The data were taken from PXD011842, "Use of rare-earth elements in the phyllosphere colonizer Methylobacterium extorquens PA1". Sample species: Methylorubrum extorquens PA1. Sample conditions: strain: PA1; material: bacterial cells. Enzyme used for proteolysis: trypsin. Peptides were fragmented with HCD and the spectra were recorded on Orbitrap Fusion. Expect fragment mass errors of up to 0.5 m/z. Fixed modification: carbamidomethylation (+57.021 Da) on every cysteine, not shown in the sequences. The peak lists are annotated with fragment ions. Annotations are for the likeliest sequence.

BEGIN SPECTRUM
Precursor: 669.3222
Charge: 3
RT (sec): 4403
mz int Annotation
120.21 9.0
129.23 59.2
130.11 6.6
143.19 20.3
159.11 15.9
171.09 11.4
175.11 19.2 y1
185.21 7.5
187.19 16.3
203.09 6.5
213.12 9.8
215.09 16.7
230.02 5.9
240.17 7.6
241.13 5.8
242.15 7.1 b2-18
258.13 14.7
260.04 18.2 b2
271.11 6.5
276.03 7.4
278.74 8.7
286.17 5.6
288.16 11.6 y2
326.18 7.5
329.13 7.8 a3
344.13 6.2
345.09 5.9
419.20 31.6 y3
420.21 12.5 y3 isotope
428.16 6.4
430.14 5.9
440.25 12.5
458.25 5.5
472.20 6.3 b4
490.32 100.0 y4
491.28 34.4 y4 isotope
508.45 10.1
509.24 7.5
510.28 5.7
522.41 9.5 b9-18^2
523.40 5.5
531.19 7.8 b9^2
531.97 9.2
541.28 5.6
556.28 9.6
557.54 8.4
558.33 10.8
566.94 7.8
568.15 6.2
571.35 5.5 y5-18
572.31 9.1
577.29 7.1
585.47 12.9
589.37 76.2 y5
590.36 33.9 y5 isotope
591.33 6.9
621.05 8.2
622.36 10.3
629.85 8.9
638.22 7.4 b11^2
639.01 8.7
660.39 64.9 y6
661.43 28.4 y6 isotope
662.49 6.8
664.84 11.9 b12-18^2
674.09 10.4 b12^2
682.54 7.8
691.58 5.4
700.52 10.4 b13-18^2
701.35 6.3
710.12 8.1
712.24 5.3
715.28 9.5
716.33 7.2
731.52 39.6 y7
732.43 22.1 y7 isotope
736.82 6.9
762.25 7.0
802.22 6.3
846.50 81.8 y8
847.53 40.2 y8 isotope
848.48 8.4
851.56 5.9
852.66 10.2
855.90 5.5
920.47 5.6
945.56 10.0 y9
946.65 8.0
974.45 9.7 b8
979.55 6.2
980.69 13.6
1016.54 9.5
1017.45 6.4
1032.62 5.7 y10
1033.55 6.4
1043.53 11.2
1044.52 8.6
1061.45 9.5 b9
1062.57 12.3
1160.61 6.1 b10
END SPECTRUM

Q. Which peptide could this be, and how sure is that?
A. KMPDLNCDSVDAAVAMIR (prob. 99%)

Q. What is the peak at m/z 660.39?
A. Peak at m/z 660.39, assigned y6: the last 6 residues (AVAMIR), charge 1+.

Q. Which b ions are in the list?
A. b2, b4, b8, b9, b10, b11 and b12.

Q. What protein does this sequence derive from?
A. Large ribosomal subunit protein uL11 (rplK, A9W8M0), residues 120 to 137.

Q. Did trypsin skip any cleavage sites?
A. The number of missed sites is 1: after K1.